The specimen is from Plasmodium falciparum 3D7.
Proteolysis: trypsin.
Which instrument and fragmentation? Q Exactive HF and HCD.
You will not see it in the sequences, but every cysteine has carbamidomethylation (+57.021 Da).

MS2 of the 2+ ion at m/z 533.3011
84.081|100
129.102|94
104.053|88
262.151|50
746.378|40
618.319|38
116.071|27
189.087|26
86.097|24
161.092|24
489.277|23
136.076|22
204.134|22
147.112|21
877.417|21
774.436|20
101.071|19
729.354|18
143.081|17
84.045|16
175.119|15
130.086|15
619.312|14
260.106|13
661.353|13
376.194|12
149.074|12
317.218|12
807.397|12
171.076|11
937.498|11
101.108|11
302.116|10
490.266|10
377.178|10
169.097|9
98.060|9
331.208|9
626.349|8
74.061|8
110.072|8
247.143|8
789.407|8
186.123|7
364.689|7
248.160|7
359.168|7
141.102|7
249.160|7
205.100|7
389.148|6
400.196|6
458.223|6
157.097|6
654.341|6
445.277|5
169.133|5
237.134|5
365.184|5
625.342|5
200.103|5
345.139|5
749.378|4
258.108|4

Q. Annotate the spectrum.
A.
m/z 147.112: y(1)
m/z 204.134: y(2)
m/z 317.218: y(3)
m/z 445.277: y(5)
m/z 661.353: y(7)
m/z 774.436: y(8)
m/z 937.498: y(9)
m/z 749.378: b(7)
m/z 129.102: y(1)-H2O
m/z 130.086: y(1)-NH3
m/z 186.123: y(2)-H2O
m/z 101.108: a(1)
m/z 84.045: imm(E-H2O)
m/z 84.081: imm(K-NH3)
m/z 86.097: imm(L/I)
m/z 136.076: imm(Y)

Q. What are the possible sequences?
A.
1. KYIESGALGK (prob. 0.99)